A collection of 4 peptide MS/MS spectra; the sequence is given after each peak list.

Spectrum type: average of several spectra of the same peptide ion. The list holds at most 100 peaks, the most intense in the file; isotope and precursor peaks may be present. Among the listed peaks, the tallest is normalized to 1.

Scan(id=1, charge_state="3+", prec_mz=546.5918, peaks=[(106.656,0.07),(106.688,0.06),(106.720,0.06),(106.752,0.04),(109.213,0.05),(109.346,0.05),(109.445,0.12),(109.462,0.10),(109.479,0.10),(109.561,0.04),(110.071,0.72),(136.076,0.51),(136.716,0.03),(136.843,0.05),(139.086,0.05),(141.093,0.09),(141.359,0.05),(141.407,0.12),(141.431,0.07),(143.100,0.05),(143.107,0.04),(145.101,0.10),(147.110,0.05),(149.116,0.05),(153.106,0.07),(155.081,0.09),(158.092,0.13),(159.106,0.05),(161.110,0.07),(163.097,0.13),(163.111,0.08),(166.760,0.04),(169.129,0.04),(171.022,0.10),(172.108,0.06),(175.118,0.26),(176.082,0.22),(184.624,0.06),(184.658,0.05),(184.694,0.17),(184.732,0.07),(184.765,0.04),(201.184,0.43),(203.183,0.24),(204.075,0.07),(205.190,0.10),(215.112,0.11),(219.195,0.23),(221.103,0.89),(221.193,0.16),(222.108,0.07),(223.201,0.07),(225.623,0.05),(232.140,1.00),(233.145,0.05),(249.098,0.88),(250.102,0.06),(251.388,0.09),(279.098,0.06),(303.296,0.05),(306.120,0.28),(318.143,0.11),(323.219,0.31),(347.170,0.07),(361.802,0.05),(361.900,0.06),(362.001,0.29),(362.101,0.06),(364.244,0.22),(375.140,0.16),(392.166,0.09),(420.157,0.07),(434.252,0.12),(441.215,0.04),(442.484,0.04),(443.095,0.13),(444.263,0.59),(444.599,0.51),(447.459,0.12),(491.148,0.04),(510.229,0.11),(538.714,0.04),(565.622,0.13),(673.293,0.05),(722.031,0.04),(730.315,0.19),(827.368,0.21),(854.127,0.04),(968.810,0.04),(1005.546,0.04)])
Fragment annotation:
y2: 232.140
Imm-H: 110.071
Imm-Y: 136.076
y1: 175.118
y7: 827.368
y6: 730.315
y1-NH3: 158.092
y2-NH3: 215.112
y4: 510.229
int. PGY: 318.143
y3: 347.170
y2 M+1: 233.145
y5: 673.293
Top candidate: (+304.21)-E(-18.01)HGNSPGYYDGR
How sure: 0.99
Alternative assignments: none
Taxon: Arabidopsis thaliana

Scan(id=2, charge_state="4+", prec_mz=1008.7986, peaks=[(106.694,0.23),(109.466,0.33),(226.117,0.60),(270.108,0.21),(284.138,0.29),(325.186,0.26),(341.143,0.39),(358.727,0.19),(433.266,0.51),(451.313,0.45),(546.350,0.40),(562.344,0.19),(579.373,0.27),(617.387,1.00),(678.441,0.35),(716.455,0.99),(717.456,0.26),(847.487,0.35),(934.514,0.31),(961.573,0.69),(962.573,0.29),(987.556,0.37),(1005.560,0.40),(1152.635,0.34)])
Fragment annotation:
b3: 617.387
b4: 716.455
y5: 961.573
int. PQ: 226.117
b1: 433.266
y1: 451.313
b2: 546.350
b7: 1005.560
int. PDQ: 341.143
b7-H2O: 987.556
b5: 847.487
y3: 678.441
b8: 1152.635
b6: 934.514
y5 M+1: 962.573
int. PW: 284.138
y2: 579.373
int. PQV: 325.186
b4 M+1: 717.456
int. GPD: 270.108
y2-NH3: 562.344
Top candidate: (+304.21)-QLAVMSAFLGPDQAATEQLLATDPQVAPWVQK(+304.21)
How sure: 0.90
Alternative assignments: none
Taxon: Arabidopsis thaliana

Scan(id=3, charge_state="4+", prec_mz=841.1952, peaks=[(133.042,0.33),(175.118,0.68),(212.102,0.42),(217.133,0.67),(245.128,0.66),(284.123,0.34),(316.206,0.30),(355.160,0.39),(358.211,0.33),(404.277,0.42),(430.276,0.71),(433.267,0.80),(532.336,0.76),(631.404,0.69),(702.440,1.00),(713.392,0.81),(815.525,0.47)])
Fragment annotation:
b4: 702.440
y7: 713.392
b1: 433.267
b2: 532.336
y4: 430.276
b3: 631.404
y1: 175.118
int. PF-CO: 217.133
int. PF: 245.128
b5: 815.525
int. PN: 212.102
int. PADA: 355.160
int. PAD: 284.123
Imm-C(cam): 133.042
int. PFL: 358.211
Top candidate: (+304.21)-QVVALC(+57.02)QAPFLLDDPNVGM(+15.99)LFPADAIAR
How sure: 0.90
Alternative assignments: none
Taxon: Arabidopsis thaliana

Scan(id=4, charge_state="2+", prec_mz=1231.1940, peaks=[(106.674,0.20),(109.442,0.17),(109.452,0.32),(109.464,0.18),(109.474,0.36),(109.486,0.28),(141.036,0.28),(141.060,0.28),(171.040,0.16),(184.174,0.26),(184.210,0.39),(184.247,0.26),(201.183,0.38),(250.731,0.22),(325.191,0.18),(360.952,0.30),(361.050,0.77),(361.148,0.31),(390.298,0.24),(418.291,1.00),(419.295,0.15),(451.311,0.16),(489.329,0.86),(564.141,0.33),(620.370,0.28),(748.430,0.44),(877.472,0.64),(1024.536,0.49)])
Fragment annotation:
b1: 418.291
b2: 489.329
b5: 877.472
b6: 1024.536
b4: 748.430
b3: 620.370
a1: 390.298
y1: 451.311
b1 M+1: 419.295
Top candidate: (+304.21)-LAMQEFMILPVGAASFK(+304.21)
How sure: 0.90
Alternative assignments: none
Taxon: Arabidopsis thaliana

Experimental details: The sample was prepared from Arabidopsis thaliana. These are HCD spectra.